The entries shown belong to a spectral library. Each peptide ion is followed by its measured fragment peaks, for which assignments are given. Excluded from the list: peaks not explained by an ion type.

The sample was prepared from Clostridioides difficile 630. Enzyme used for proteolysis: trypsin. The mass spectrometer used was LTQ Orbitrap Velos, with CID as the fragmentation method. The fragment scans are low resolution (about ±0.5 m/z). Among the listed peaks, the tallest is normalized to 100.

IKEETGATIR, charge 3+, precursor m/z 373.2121
242.19   12 (b2)
259.31   14 (y5(2+))
288.24   29 (y2)
356.35   61 (b7-H2O(2+))
365.34   29 (b7(2+) or y7-H2O(2+))
367.30   53 (precursor-H2O(3+))
389.30   100 (y3)
390.28   13 (y3+i)
460.35   35 (y4)
499.33   30 (y5-H2O)
502.94   74 (y9(2+))
517.35   42 (y5)
518.35   10 (y5+i)
601.36   26 (b5)
658.39   13 (b6)
729.43   10 (b7)
Estimated probability: 0.99

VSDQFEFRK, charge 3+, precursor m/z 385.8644
159.06   2 (a2)
187.10   3 (b2)
427.90   4 (y6(2+))
485.45   33 (y7(2+))
519.91   4 (y8-H2O(2+))
528.93   100 (y8(2+))
Estimated probability: 0.99

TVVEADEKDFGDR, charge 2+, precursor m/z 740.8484
347.24   4 (y3)
429.24   5 (b4)
494.24   52 (y4)
495.32   9 (y4+i)
526.85   13 (y9(2+))
582.37   10 (y10-H2O(2+))
591.28   14 (y5-H2O or y10(2+))
609.22   19 (y5)
610.23   3 (y5+i)
615.36   5 (b6)
640.99   100 (y11(2+))
731.99   23 (precursor-H2O(2+))
866.42   22 (y7)
867.49   6 (y7+i)
969.57   3 (b9-H2O)
981.46   25 (y8)
982.50   7 (y8+i)
987.46   34 (b9)
988.51   12 (b9+i)
1052.51   24 (y9)
1053.55   11 (y9+i)
1181.57   22 (y10)
1182.60   9 (y10+i)
1280.71   14 (y11)
1281.66   7 (y11+i)
1306.73   11 (b12)
1307.70   7 (b12+i)
Estimated probability: 0.99

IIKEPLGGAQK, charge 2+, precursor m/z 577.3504
199.12   7 (a2)
227.13   6 (b2)
355.24   7 (b3)
460.29   5 (y5)
464.40   100 (y9(2+))
466.33   9 (b4-H2O)
484.34   40 (b4)
485.35   7 (b4+i)
520.93   21 (y10(2+))
568.11   41 (precursor-H2O(2+))
652.35   3 (y7-H2O)
670.41   97 (y7)
671.42   25 (y7+i)
694.56   2 (b6)
751.42   2 (b7)
781.51   10 (y8-H2O)
799.47   51 (y8)
800.47   15 (y8+i)
879.67   2 (b9)
909.49   2 (y9-H2O)
910.50   7 (y9-NH3)
911.57   3 (y9-NH3+i)
927.59   41 (y9)
928.58   15 (y9+i)
1007.71   5 (b10)
1008.59   3 (b10+i)
Estimated probability: 0.99

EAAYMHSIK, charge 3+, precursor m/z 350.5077
135.99   4 (Imm-Y)
183.02   9 (b2-H2O)
201.04   2 (b2)
242.62   3 (y4(2+))
254.08   10 (b3-H2O)
308.16   76 (y5(2+))
389.69   100 (y6(2+))
417.12   20 (b4-H2O or y7-NH3(2+))
425.23   41 (y7(2+))
Estimated probability: 0.99

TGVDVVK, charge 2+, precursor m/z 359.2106
129.11   6 (y1-H2O)
130.11   7 (y1-NH3)
131.08   14 (a2)
147.12   12 (y1)
159.10   25 (b2)
246.30   9 (y2)
258.16   11 (b3)
345.30   12 (y3)
350.30   75 (precursor-H2O(2+))
373.26   6 (b4)
454.33   6 (b5-H2O)
460.37   52 (y4)
553.31   4 (b6-H2O)
559.37   100 (y5)
571.36   11 (b6)
616.43   60 (y6)
Estimated probability: 0.99